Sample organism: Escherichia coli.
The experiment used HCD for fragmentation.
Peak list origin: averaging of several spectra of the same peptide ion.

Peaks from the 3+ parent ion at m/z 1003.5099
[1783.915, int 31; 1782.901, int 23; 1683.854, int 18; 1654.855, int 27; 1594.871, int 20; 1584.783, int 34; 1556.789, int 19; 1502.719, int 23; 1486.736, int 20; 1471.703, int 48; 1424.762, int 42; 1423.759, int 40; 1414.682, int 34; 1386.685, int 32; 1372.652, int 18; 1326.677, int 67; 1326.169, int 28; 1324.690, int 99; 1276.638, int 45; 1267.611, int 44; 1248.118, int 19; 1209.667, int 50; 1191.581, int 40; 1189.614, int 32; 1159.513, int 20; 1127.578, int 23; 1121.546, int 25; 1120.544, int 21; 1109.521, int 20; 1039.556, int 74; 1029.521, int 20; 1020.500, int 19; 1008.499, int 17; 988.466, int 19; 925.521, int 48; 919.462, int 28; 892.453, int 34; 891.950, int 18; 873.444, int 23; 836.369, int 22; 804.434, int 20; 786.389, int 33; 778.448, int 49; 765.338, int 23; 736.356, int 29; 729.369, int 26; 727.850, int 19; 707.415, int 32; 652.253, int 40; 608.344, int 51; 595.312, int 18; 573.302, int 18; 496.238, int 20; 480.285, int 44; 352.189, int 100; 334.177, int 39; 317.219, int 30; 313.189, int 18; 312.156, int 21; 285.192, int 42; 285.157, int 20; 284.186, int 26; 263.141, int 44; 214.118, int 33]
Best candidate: VGGVATYRN[+0.9840]SNFFGLVDGLN[+0.9840]FAVQYLGK (80%); VGGVATYRNSN[+0.9840]FFGLVDGLN[+0.9840]FAVQYLGK (20%)
Protein match: Outer membrane porin F (ompF, P02931) | Position in protein: 155-182
Assignments for the first candidate:
[1783.915, int 31 = unassigned; 1782.901, int 23 = unassigned; 1683.854, int 18 = b16; 1654.855, int 27 = unassigned; 1594.871, int 20 = y15; 1584.783, int 34 = b15; 1556.789, int 19 = a15; 1502.719, int 23 = unassigned; 1486.736, int 20 = unassigned; 1471.703, int 48 = b14; 1424.762, int 42 = y13; 1423.759, int 40 = unassigned; 1414.682, int 34 = b13; 1386.685, int 32 = a13; 1372.652, int 18 = unassigned; 1326.677, int 67 = unassigned; 1326.169, int 28 = unassigned; 1324.690, int 99 = unassigned; 1276.638, int 45 = unassigned; 1267.611, int 44 = b12; 1248.118, int 19 = unassigned; 1209.667, int 50 = unassigned; 1191.581, int 40 = unassigned; 1189.614, int 32 = unassigned; 1159.513, int 20 = unassigned; 1127.578, int 23 = unassigned; 1121.546, int 25 = b11 isotope; 1120.544, int 21 = b11; 1109.521, int 20 = unassigned; 1039.556, int 74 = unassigned; 1029.521, int 20 = unassigned; 1020.500, int 19 = unassigned; 1008.499, int 17 = unassigned; 988.466, int 19 = unassigned; 925.521, int 48 = y8; 919.462, int 28 = b9; 892.453, int 34 = unassigned; 891.950, int 18 = unassigned; 873.444, int 23 = unassigned; 836.369, int 22 = unassigned; 804.434, int 20 = b8; 786.389, int 33 = unassigned; 778.448, int 49 = y7; 765.338, int 23 = unassigned; 736.356, int 29 = b14^2+; 729.369, int 26 = unassigned; 727.850, int 19 = b14-NH3^2+; 707.415, int 32 = y6; 652.253, int 40 = unassigned; 608.344, int 51 = y5; 595.312, int 18 = unassigned; 573.302, int 18 = unassigned; 496.238, int 20 = unassigned; 480.285, int 44 = y4; 352.189, int 100 = unassigned; 334.177, int 39 = int YLG; 317.219, int 30 = y3; 313.189, int 18 = b4; 312.156, int 21 = unassigned; 285.192, int 42 = a4; 285.157, int 20 = int GGVA; 284.186, int 26 = unassigned; 263.141, int 44 = unassigned; 214.118, int 33 = b3]